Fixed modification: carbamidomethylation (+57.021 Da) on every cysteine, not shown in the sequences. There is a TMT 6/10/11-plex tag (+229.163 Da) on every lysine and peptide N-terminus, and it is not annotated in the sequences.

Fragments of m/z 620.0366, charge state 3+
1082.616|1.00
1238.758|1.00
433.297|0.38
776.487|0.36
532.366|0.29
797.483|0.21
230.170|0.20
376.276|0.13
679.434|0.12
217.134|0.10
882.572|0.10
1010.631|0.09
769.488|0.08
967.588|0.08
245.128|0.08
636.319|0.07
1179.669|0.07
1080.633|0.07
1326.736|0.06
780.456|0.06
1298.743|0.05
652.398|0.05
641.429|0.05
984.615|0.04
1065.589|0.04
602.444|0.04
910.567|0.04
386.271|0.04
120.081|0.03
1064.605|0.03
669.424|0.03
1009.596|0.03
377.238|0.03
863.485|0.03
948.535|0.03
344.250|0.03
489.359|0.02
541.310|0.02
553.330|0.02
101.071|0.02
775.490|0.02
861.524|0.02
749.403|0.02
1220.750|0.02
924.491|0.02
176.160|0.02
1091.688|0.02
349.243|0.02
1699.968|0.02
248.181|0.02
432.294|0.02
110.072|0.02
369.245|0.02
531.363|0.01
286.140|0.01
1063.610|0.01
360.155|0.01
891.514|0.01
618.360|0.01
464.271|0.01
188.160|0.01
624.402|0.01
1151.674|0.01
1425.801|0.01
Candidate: RPSVQIGDPFVGK (firm)
Modified residues: only the fixed ones; Formula: C79[13C]8H142N20[15N]2O22; Theoretical neutral mass: 1857.0878 Da; Precursor error: +0.1 ppm; Intensity explained: 68%; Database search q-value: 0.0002; From protein: Phosphoribosylformylglycinamidine synthase subunit PurL (purL, P65900); Residues: 241-253
Peak labels:
1082.616|1.00 <b8>
1238.758|1.00 <?>
433.297|0.38 <y2>
776.487|0.36 <y5>
532.366|0.29 <y3>
797.483|0.21 <b5>
230.170|0.20 <tag ion>
376.276|0.13 <y1>
679.434|0.12 <y4>
217.134|0.10 <internal-PF-CO>
882.572|0.10 <a6>
1010.631|0.09 <?>
769.488|0.08 <a5>
967.588|0.08 <b7>
245.128|0.08 <internal-PF>
636.319|0.07 <?>
1179.669|0.07 <b9>
1080.633|0.07 <?>
1326.736|0.06 <b10>
780.456|0.06 <b5-NH3>
1298.743|0.05 <a10>
652.398|0.05 <b4-NH3>
641.429|0.05 <a4>
984.615|0.04 <?>
1065.589|0.04 <b8-NH3>
602.444|0.04 <?>
910.567|0.04 <b6>
386.271|0.04 <b1>
120.081|0.03 <immonium F>
1064.605|0.03 <b8-H2O>
669.424|0.03 <b4>
1009.596|0.03 <?>
377.238|0.03 <?>
863.485|0.03 <?>
948.535|0.03 <y7>
344.250|0.03 <?>
489.359|0.02 <?>
541.310|0.02 <?>
553.330|0.02 <b3-NH3>
101.071|0.02 <immonium Q>
775.490|0.02 <?>
861.524|0.02 <?>
749.403|0.02 <?>
1220.750|0.02 <?>
924.491|0.02 <?>
176.160|0.02 <?>
1091.688|0.02 <?>
349.243|0.02 <?>
1699.968|0.02 <?>
248.181|0.02 <?>
432.294|0.02 <?>
110.072|0.02 <?>
369.245|0.02 <?>
531.363|0.01 <?>
286.140|0.01 <internal-IGD>
1063.610|0.01 <?>
360.155|0.01 <internal-DPF>
891.514|0.01 <y6>
618.360|0.01 <?>
464.271|0.01 <?>
188.160|0.01 <?>
624.402|0.01 <?>
1151.674|0.01 <a9>
1425.801|0.01 <b11>

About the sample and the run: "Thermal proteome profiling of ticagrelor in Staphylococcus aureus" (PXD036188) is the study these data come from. This one is from Staphylococcus aureus. Sample conditions: tmt mix: ticagrelor doses and temperatures (2D thermal proteome profiling). The sample was digested using trypsin. The mass spectrometer used for acquisition was Q Exactive.